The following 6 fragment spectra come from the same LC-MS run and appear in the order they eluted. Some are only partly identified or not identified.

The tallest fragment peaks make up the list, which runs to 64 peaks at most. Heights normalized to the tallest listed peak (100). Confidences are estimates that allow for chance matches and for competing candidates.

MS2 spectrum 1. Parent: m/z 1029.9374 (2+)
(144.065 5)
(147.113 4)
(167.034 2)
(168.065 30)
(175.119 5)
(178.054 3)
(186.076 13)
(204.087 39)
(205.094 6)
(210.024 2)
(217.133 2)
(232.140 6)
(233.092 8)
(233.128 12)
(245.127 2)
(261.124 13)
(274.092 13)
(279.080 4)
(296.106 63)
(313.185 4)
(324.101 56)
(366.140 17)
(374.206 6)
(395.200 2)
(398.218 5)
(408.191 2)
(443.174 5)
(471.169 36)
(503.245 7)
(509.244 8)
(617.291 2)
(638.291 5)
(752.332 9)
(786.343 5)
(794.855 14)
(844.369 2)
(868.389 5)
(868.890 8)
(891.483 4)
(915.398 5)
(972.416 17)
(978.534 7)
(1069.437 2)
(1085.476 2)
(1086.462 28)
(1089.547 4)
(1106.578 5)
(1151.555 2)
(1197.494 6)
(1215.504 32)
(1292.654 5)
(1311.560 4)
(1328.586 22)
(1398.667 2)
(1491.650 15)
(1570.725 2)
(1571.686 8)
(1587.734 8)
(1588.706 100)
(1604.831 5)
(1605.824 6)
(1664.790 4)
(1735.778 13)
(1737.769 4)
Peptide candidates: {"C(+57.02)YFPYLENGYNQ(+0.98)NYGR": "95%"}
Peak annotations:
(144.065 5) <unknown>
(147.113 4) <unknown>
(167.034 2) <unknown>
(168.065 30) <unknown>
(175.119 5) <y1>
(178.054 3) <unknown>
(186.076 13) <unknown>
(204.087 39) <unknown>
(205.094 6) <unknown>
(210.024 2) <unknown>
(217.133 2) <internal-FP-CO>
(232.140 6) <y2>
(233.092 8) <unknown>
(233.128 12) <internal-PY-CO>
(245.127 2) <internal-FP>
(261.124 13) <internal-PY>
(274.092 13) <unknown>
(279.080 4) <unknown>
(296.106 63) <a2>
(313.185 4) <unknown>
(324.101 56) <b2>
(366.140 17) <unknown>
(374.206 6) <internal-PYL>
(395.200 2) <y3>
(398.218 5) <unknown>
(408.191 2) <internal-YFP>
(443.174 5) <a3>
(471.169 36) <b3>
(503.245 7) <unknown>
(509.244 8) <y4>
(617.291 2) <internal-PYLEN>
(638.291 5) <y5>
(752.332 9) <y6>
(786.343 5) <y13-NH3²⁺>
(794.855 14) <y13²⁺>
(844.369 2) <b6>
(868.389 5) <y14²⁺>
(868.890 8) <y14²⁺+i>
(891.483 4) <unknown>
(915.398 5) <y7>
(972.416 17) <y8>
(978.534 7) <unknown>
(1069.437 2) <b8-H2O>
(1085.476 2) <unknown>
(1086.462 28) <y9>
(1089.547 4) <unknown>
(1106.578 5) <unknown>
(1151.555 2) <unknown>
(1197.494 6) <y10-H2O>
(1215.504 32) <y10>
(1292.654 5) <unknown>
(1311.560 4) <y11-NH3>
(1328.586 22) <y11>
(1398.667 2) <unknown>
(1491.650 15) <y12>
(1570.725 2) <unknown>
(1571.686 8) <y13-NH3>
(1587.734 8) <unknown>
(1588.706 100) <y13>
(1604.831 5) <unknown>
(1605.824 6) <unknown>
(1664.790 4) <unknown>
(1735.778 13) <y14>
(1737.769 4) <unknown>

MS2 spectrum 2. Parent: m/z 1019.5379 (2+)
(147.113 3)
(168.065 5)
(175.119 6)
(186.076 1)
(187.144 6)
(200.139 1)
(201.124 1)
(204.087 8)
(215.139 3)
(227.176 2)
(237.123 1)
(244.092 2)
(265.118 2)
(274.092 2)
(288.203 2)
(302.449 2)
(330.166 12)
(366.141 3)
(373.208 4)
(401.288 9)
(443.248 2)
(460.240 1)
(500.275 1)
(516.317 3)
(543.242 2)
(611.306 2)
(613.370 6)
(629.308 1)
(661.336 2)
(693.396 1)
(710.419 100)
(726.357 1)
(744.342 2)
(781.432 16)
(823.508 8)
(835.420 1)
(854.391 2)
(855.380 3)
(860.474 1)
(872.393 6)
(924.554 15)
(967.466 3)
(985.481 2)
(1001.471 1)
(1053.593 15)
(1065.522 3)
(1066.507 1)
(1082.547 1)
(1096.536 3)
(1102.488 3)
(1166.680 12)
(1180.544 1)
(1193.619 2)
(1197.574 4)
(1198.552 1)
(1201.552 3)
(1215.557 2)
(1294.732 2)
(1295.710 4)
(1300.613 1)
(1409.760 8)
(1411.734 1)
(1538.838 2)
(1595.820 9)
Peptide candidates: {"TLDLGEN(+0.98)QLETLPPDLLR": "80%", "TLDLGENQ(+0.98)LETLPPDLLR": "15%"}
Peak annotations, taking the likeliest candidate:
(147.113 3) <unknown>
(168.065 5) <unknown>
(175.119 6) <y1>
(186.076 1) <unknown>
(187.144 6) <a2>
(200.139 1) <unknown>
(201.124 1) <unknown>
(204.087 8) <unknown>
(215.139 3) <b2>
(227.176 2) <internal-LL>
(237.123 1) <unknown>
(244.092 2) <internal-N(+0.98)Q>
(265.118 2) <unknown>
(274.092 2) <unknown>
(288.203 2) <y2>
(302.449 2) <unknown>
(330.166 12) <b3>
(366.141 3) <unknown>
(373.208 4) <unknown>
(401.288 9) <y3>
(443.248 2) <b4>
(460.240 1) <unknown>
(500.275 1) <b5>
(516.317 3) <y4>
(543.242 2) <unknown>
(611.306 2) <b6-H2O>
(613.370 6) <y5>
(629.308 1) <b6>
(661.336 2) <unknown>
(693.396 1) <y6-NH3>
(710.419 100) <y6>
(726.357 1) <unknown>
(744.342 2) <b7>
(781.432 16) <unknown>
(823.508 8) <y7>
(835.420 1) <unknown>
(854.391 2) <b8-H2O>
(855.380 3) <b8-NH3>
(860.474 1) <unknown>
(872.393 6) <b8>
(924.554 15) <y8>
(967.466 3) <b9-H2O>
(985.481 2) <b9>
(1001.471 1) <unknown>
(1053.593 15) <y9>
(1065.522 3) <unknown>
(1066.507 1) <unknown>
(1082.547 1) <unknown>
(1096.536 3) <unknown>
(1102.488 3) <unknown>
(1166.680 12) <y10>
(1180.544 1) <unknown>
(1193.619 2) <unknown>
(1197.574 4) <b11-H2O>
(1198.552 1) <b11-NH3>
(1201.552 3) <unknown>
(1215.557 2) <b11>
(1294.732 2) <y11>
(1295.710 4) <unknown>
(1300.613 1) <unknown>
(1409.760 8) <y12>
(1411.734 1) <unknown>
(1538.838 2) <unknown>
(1595.820 9) <y14>

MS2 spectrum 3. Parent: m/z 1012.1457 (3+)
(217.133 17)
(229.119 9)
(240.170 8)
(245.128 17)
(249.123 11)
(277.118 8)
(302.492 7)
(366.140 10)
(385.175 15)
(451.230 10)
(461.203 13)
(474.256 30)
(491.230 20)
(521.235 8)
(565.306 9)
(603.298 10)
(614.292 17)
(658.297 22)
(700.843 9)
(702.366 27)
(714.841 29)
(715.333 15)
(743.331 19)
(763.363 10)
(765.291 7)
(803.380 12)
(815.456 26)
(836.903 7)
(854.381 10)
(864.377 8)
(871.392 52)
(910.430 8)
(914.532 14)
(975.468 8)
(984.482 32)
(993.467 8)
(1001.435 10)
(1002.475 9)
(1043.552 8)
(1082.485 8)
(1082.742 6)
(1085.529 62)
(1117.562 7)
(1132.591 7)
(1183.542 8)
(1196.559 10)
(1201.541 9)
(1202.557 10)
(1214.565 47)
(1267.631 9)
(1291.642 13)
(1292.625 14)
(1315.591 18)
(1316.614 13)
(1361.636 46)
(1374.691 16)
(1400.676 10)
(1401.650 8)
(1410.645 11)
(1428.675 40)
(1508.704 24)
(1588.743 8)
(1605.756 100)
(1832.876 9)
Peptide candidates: {"YDKNQ(+0.98)DVHSINLPFFETLQEYFER via the M+1 peak": "90%"}
Peak annotations:
(217.133 17) <internal-PF-CO>
(229.119 9) <unknown>
(240.170 8) <unknown>
(245.128 17) <internal-PF>
(249.123 11) <internal-FE-CO>
(277.118 8) <internal-FE>
(302.492 7) <unknown>
(366.140 10) <unknown>
(385.175 15) <unknown>
(451.230 10) <y3>
(461.203 13) <unknown>
(474.256 30) <unknown>
(491.230 20) <unknown>
(521.235 8) <b4>
(565.306 9) <unknown>
(603.298 10) <unknown>
(614.292 17) <y4>
(658.297 22) <b11²⁺>
(700.843 9) <unknown>
(702.366 27) <unknown>
(714.841 29) <b12²⁺>
(715.333 15) <unknown>
(743.331 19) <y5>
(763.363 10) <b13²⁺>
(765.291 7) <unknown>
(803.380 12) <y12²⁺>
(815.456 26) <unknown>
(836.903 7) <b14²⁺>
(854.381 10) <unknown>
(864.377 8) <b7>
(871.392 52) <y6>
(910.430 8) <b15²⁺>
(914.532 14) <unknown>
(975.468 8) <unknown>
(984.482 32) <y7>
(993.467 8) <unknown>
(1001.435 10) <b8>
(1002.475 9) <unknown>
(1043.552 8) <unknown>
(1082.485 8) <unknown>
(1082.742 6) <unknown>
(1085.529 62) <y8>
(1117.562 7) <unknown>
(1132.591 7) <unknown>
(1183.542 8) <b10-H2O>
(1196.559 10) <y9-H2O>
(1201.541 9) <b10>
(1202.557 10) <unknown>
(1214.565 47) <y9>
(1267.631 9) <unknown>
(1291.642 13) <unknown>
(1292.625 14) <unknown>
(1315.591 18) <b11>
(1316.614 13) <unknown>
(1361.636 46) <y10>
(1374.691 16) <unknown>
(1400.676 10) <a12>
(1401.650 8) <unknown>
(1410.645 11) <b12-H2O>
(1428.675 40) <b12>
(1508.704 24) <y11>
(1588.743 8) <y12-NH3>
(1605.756 100) <y12>
(1832.876 9) <y14>

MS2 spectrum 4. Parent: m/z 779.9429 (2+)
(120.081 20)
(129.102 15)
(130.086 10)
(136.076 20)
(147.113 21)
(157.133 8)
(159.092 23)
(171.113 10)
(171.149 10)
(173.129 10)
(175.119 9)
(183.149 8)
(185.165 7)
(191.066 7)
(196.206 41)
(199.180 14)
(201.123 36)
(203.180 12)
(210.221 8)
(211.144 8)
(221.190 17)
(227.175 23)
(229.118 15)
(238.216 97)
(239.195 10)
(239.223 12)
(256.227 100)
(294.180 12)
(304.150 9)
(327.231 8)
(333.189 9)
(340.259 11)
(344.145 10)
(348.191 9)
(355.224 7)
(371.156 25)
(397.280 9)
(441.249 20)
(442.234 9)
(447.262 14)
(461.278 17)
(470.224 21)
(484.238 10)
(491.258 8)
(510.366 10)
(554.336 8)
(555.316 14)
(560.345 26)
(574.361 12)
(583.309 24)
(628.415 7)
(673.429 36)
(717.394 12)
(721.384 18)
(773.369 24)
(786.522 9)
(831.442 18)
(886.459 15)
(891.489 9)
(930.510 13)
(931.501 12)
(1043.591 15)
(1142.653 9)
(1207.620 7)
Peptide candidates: {"LLIYAVLPTGDVIGD": "99%"}
Peak annotations:
(120.081 20) <unknown>
(129.102 15) <unknown>
(130.086 10) <unknown>
(136.076 20) <immonium Y>
(147.113 21) <unknown>
(157.133 8) <unknown>
(159.092 23) <unknown>
(171.113 10) <unknown>
(171.149 10) <unknown>
(173.129 10) <unknown>
(175.119 9) <unknown>
(183.149 8) <unknown>
(185.165 7) <unknown>
(191.066 7) <y2>
(196.206 41) <unknown>
(199.180 14) <a2>
(201.123 36) <unknown>
(203.180 12) <unknown>
(210.221 8) <unknown>
(211.144 8) <unknown>
(221.190 17) <unknown>
(227.175 23) <b2>
(229.118 15) <unknown>
(238.216 97) <unknown>
(239.195 10) <unknown>
(239.223 12) <unknown>
(256.227 100) <unknown>
(294.180 12) <unknown>
(304.150 9) <y3>
(327.231 8) <unknown>
(333.189 9) <unknown>
(340.259 11) <b3>
(344.145 10) <unknown>
(348.191 9) <unknown>
(355.224 7) <unknown>
(371.156 25) <unknown>
(397.280 9) <unknown>
(441.249 20) <unknown>
(442.234 9) <unknown>
(447.262 14) <unknown>
(461.278 17) <unknown>
(470.224 21) <unknown>
(484.238 10) <unknown>
(491.258 8) <unknown>
(510.366 10) <unknown>
(554.336 8) <unknown>
(555.316 14) <unknown>
(560.345 26) <unknown>
(574.361 12) <b5>
(583.309 24) <unknown>
(628.415 7) <unknown>
(673.429 36) <b6>
(717.394 12) <unknown>
(721.384 18) <unknown>
(773.369 24) <y8>
(786.522 9) <unknown>
(831.442 18) <unknown>
(886.459 15) <y9>
(891.489 9) <unknown>
(930.510 13) <unknown>
(931.501 12) <unknown>
(1043.591 15) <unknown>
(1142.653 9) <unknown>
(1207.620 7) <unknown>

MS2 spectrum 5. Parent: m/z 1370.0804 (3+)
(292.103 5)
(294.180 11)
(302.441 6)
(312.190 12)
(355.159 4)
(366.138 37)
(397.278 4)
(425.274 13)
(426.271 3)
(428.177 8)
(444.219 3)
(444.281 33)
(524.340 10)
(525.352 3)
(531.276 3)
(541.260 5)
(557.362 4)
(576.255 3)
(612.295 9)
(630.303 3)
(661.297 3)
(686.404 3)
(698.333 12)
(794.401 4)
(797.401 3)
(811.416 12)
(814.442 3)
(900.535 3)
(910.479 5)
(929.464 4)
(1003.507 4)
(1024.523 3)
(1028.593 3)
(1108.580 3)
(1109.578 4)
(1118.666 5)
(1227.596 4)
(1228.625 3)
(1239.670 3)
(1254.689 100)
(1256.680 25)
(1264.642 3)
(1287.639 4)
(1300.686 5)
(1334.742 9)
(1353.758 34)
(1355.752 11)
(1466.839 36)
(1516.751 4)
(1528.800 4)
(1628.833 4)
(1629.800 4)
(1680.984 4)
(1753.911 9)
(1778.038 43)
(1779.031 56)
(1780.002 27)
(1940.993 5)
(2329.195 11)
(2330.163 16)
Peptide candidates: {"SVSDGIAALDLNAVAN(+0.98)KIADFELPTIIVPEQTIEIPSIK via the M+2 peak": "60%", "SVSDGIAALDLN(+0.98)AVANKIADFELPTIIVPEQTIEIPSIK via the M+2 peak": "20%", "SVSDGIAALDLNAVANKIADFELPTIIVPEQTIEIPSIK via the M+3 peak": "5%"}
Peak annotations, taking the likeliest candidate:
(292.103 5) <unknown>
(294.180 11) <internal-LPT-H2O>
(302.441 6) <unknown>
(312.190 12) <internal-LPT>
(355.159 4) <internal-PEQ>
(366.138 37) <unknown>
(397.278 4) <unknown>
(425.274 13) <internal-LPTI>
(426.271 3) <y4-H2O>
(428.177 8) <b5-H2O>
(444.219 3) <unknown>
(444.281 33) <y4>
(524.340 10) <internal-PTIIV>
(525.352 3) <unknown>
(531.276 3) <unknown>
(541.260 5) <b6-H2O>
(557.362 4) <y5>
(576.255 3) <unknown>
(612.295 9) <b7-H2O>
(630.303 3) <b7>
(661.297 3) <unknown>
(686.404 3) <y6>
(698.333 12) <internal-PEQTIE>
(794.401 4) <unknown>
(797.401 3) <unknown>
(811.416 12) <unknown>
(814.442 3) <unknown>
(900.535 3) <y8>
(910.479 5) <unknown>
(929.464 4) <b10>
(1003.507 4) <unknown>
(1024.523 3) <b11-H2O>
(1028.593 3) <y9>
(1108.580 3) <unknown>
(1109.578 4) <unknown>
(1118.666 5) <unknown>
(1227.596 4) <unknown>
(1228.625 3) <unknown>
(1239.670 3) <unknown>
(1254.689 100) <y11>
(1256.680 25) <unknown>
(1264.642 3) <unknown>
(1287.639 4) <unknown>
(1300.686 5) <unknown>
(1334.742 9) <unknown>
(1353.758 34) <y12>
(1355.752 11) <unknown>
(1466.839 36) <y13>
(1516.751 4) <unknown>
(1528.800 4) <unknown>
(1628.833 4) <unknown>
(1629.800 4) <unknown>
(1680.984 4) <y15>
(1753.911 9) <b18>
(1778.038 43) <y16>
(1779.031 56) <y16+i>
(1780.002 27) <unknown>
(1940.993 5) <unknown>
(2329.195 11) <b23>
(2330.163 16) <unknown>

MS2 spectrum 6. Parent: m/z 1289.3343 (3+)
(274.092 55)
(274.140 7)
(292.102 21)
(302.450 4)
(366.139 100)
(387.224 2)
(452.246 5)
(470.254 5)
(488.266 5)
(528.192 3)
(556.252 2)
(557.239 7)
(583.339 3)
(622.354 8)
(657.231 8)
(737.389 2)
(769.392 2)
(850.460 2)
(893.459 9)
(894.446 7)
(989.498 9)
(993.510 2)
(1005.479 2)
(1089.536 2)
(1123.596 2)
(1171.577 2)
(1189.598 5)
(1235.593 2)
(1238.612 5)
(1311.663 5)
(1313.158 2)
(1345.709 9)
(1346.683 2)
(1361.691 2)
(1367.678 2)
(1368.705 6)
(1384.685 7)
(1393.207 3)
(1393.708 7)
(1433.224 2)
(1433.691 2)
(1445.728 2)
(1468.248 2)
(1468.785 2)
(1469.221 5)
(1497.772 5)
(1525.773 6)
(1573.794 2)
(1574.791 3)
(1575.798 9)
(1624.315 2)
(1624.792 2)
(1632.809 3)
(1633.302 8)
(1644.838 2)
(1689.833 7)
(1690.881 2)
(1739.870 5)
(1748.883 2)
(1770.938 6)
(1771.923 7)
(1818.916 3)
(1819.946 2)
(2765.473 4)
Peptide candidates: {"SSVITLNTNAELFNQSDIVAHLLSSSSSVIDALQYK via the M+1 peak": "60%", "SSVITLN(+0.98)TNAELFNQSDIVAHLLSSSSSVIDALQYK": "10%", "SSVITLNTNAELFN(+0.98)QSDIVAHLLSSSSSVIDALQYK": "10%"}
Peak annotations, taking the likeliest candidate:
(274.092 55) <unknown>
(274.140 7) <b3>
(292.102 21) <unknown>
(302.450 4) <unknown>
(366.139 100) <unknown>
(387.224 2) <b4>
(452.246 5) <unknown>
(470.254 5) <b5-H2O>
(488.266 5) <b5>
(528.192 3) <unknown>
(556.252 2) <unknown>
(557.239 7) <unknown>
(583.339 3) <b6-H2O>
(622.354 8) <y5>
(657.231 8) <unknown>
(737.389 2) <y6>
(769.392 2) <unknown>
(850.460 2) <y7>
(893.459 9) <unknown>
(894.446 7) <unknown>
(989.498 9) <unknown>
(993.510 2) <unknown>
(1005.479 2) <unknown>
(1089.536 2) <unknown>
(1123.596 2) <y10>
(1171.577 2) <unknown>
(1189.598 5) <unknown>
(1235.593 2) <unknown>
(1238.612 5) <unknown>
(1311.663 5) <y24²⁺>
(1313.158 2) <unknown>
(1345.709 9) <unknown>
(1346.683 2) <unknown>
(1361.691 2) <unknown>
(1367.678 2) <y13-NH3>
(1368.705 6) <unknown>
(1384.685 7) <y13>
(1393.207 3) <unknown>
(1393.708 7) <unknown>
(1433.224 2) <unknown>
(1433.691 2) <unknown>
(1445.728 2) <unknown>
(1468.248 2) <y27²⁺>
(1468.785 2) <unknown>
(1469.221 5) <unknown>
(1497.772 5) <y14>
(1525.773 6) <unknown>
(1573.794 2) <unknown>
(1574.791 3) <unknown>
(1575.798 9) <y29²⁺>
(1624.315 2) <y30-NH3²⁺>
(1624.792 2) <unknown>
(1632.809 3) <b15>
(1633.302 8) <unknown>
(1644.838 2) <unknown>
(1689.833 7) <unknown>
(1690.881 2) <unknown>
(1739.870 5) <y32²⁺>
(1748.883 2) <unknown>
(1770.938 6) <unknown>
(1771.923 7) <unknown>
(1818.916 3) <unknown>
(1819.946 2) <unknown>
(2765.473 4) <unknown>

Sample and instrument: Sample origin: Homo sapiens. Recorded for this sample: material: depleted plasma; treatment: adalimumab; clinical group: axial spondyloarthritis, non-responder. Protease for the digest: trypsin. The measurements were made on Q Exactive HF.